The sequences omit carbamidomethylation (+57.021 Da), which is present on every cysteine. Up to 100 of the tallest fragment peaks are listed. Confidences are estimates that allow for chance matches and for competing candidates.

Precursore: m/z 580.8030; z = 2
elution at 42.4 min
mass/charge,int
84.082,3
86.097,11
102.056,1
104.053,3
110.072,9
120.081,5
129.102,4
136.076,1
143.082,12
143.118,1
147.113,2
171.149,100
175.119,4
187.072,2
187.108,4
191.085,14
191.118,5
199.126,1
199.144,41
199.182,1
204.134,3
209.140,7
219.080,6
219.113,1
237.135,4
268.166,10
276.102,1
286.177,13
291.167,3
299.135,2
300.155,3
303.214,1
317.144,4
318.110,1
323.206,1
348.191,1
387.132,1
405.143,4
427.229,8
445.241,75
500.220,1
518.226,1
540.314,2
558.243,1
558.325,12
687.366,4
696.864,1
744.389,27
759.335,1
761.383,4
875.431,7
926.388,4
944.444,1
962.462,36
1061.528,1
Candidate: VVSMGELPGSGK (0.99)
Molecular formula: C49H85N13O17S
Theoretical neutral mass: 1159.5907 Da
Error: +0.6 ppm
Intensity explained: 85%
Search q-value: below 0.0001
Protein match: Alanine--tRNA ligase (alaS, A1AZL6)
Protein positions: 654-665
Taxon: Paracoccus denitrificans
Marked peaks: immonium K-NH3 84.082; immonium L/I 86.097; immonium E 102.056; immonium M 104.053; y1-H2O 129.102; y1 147.113; a2 171.149; int GE 187.072; y2-NH3 187.108; int SM-CO 191.085; b2 199.144; y2 204.134; int SM 219.080; b3-H2O 268.166; int SMG 276.102; b3 286.177; y3 291.167; int PGSG 299.135; int GEL 300.155; int MGE 318.110; y4 348.191; int SMGE 405.143; y5-H2O 427.229; y5 445.241; y6-H2O 540.314; y6 558.325; y7 687.366; y8 744.389; y9 875.431; y10-H2O 944.444; y10 962.462; y11 1061.528

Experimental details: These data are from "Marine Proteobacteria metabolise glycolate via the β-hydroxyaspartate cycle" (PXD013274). The biological material was derived from Paracoccus denitrificans PD1222. Conditions of this sample: strain: PD1222; material: cells; time: mid-exponential phase; extract: SDS lysate, tryptic peptides (SP3). Proteins were subjected to digestion with trypsin. The mass spectrometer used for acquisition was Q Exactive.